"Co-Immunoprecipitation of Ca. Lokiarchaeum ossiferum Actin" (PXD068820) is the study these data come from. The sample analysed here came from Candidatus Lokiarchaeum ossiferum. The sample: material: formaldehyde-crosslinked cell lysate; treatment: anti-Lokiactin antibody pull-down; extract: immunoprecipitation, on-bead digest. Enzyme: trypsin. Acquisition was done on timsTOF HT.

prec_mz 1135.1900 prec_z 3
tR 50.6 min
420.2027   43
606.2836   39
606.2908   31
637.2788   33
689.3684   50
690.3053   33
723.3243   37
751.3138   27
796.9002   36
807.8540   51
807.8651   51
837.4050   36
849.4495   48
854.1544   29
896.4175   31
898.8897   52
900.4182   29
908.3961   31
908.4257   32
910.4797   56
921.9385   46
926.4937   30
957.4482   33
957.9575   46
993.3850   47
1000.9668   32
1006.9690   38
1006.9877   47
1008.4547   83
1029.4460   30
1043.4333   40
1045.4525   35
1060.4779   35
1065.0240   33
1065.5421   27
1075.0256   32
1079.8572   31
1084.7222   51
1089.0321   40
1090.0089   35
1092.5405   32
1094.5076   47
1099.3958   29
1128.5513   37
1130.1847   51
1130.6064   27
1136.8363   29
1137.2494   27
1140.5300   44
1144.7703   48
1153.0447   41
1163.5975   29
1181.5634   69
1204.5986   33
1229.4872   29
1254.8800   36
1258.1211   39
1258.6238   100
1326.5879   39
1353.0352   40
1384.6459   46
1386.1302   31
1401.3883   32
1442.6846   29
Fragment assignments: {"637.2788": "y5", "807.8651": "b16++", "921.9385": "y15-H2O++", "957.4482": "b19++", "957.9575": "y16-NH3++", "1006.9877": "b20++", "1008.4547": "y17-NH3++", "1060.4779": "y18++", "1181.5634": "b22++"}
Interpretation: FLTAHHC(+57.02)GMGTASTAASIVVYWNYQNSTC(+57.02)R
Confidence in the match: 0.55